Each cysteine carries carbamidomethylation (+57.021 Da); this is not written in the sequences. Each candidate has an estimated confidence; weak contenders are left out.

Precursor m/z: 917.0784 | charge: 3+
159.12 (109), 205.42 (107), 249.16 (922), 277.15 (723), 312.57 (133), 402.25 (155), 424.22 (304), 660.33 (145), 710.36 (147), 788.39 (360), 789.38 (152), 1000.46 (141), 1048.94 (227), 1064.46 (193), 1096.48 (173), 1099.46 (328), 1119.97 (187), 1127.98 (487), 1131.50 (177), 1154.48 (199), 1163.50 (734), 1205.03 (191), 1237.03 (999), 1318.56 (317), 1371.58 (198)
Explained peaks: y6+ (660.33); y8+ +GA (788.39); y10+ +M(ox)E (1064.46); y13+ +SGY (1371.58); y19++ (1048.94); y20++ +T (1099.46); y21++ +G (1127.98); y22++ +A (1163.50); y23++ +F (1237.03); y24++ +Y (1318.56); b2+ +IY (277.15); b3+ +F (424.22); y10-CH4SO+ (1000.46); y22-CH4SO++ (1131.50); y23-CH4SO++ (1205.03); a2+ (249.16)
First choice: IYFAGTETATHWSGYM(ox)EGAVEAGER, probability 0.90
Chemical formula: C121H173N31O41S; Monoisotopic mass: 2748.2126 Da; Precursor error: +0.3 ppm; Bonds covered: 10 of 24; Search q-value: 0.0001; Source protein: Amine oxidase [flavin-containing] B (MAOB, P27338); Organism: Homo sapiens; Neutral mass: 2748.213 Da; Order not shown by the fragments: E7-W12, S13-Y15, M16-E17, G18-A19, V20-R25

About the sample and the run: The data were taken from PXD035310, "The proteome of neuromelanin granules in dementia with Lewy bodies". Sample from Homo sapiens. Cleavage enzyme: trypsin. Acquisition details: instrument Orbitrap Fusion Lumos, fragmentation HCD.